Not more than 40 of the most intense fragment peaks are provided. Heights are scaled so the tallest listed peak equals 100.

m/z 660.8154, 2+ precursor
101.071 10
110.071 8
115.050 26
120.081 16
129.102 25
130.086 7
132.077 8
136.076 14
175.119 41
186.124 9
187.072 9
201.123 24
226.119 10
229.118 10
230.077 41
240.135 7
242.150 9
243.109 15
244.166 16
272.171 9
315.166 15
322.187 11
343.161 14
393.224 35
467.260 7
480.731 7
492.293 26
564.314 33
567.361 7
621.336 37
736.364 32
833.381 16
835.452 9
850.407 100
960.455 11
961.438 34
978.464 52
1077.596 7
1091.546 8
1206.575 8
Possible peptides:
1. [+43.0058]-ADLQNDEVAFR [confident, 99%]
Theoretical neutral mass: 1319.6106 Da
Matched intensity: 76%
Bonds covered: 10 of 10
Protein: Small ribosomal subunit protein eS1 (RPS3A, P61247)
Measured neutral mass: 1319.616 Da
Order not shown by the fragments: none
Annotated peaks:
101.071 10 imm Q
110.071 8 none
115.050 26 b1
120.081 16 imm F
129.102 25 none
130.086 7 none
132.077 8 none
136.076 14 none
175.119 41 y1
186.124 9 none
187.072 9 none
201.123 24 internal-DL-CO
226.119 10 none
229.118 10 internal-DL
230.077 41 b2
240.135 7 none
242.150 9 internal-LQ
243.109 15 internal-QN
244.166 16 none
272.171 9 none
315.166 15 a3
322.187 11 y2
343.161 14 b3
393.224 35 y3
467.260 7 none
480.731 7 y8-H2O++
492.293 26 y4
564.314 33 none
567.361 7 none
621.336 37 y5
736.364 32 y6
833.381 16 y7-NH3
835.452 9 none
850.407 100 y7
960.455 11 y8-H2O
961.438 34 y8-NH3
978.464 52 y8
1077.596 7 none
1091.546 8 y9
1206.575 8 y10

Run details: The sample analysed here came from Homo sapiens. Recorded for this sample: clinical group: histologically normal; time: adult; material: esophagus; extract: basic reversed-phase peptide fractionation; method: basic reversed-phase fractionation, LTQ Orbitrap Velos; fraction: 09. Frag. method: HCD.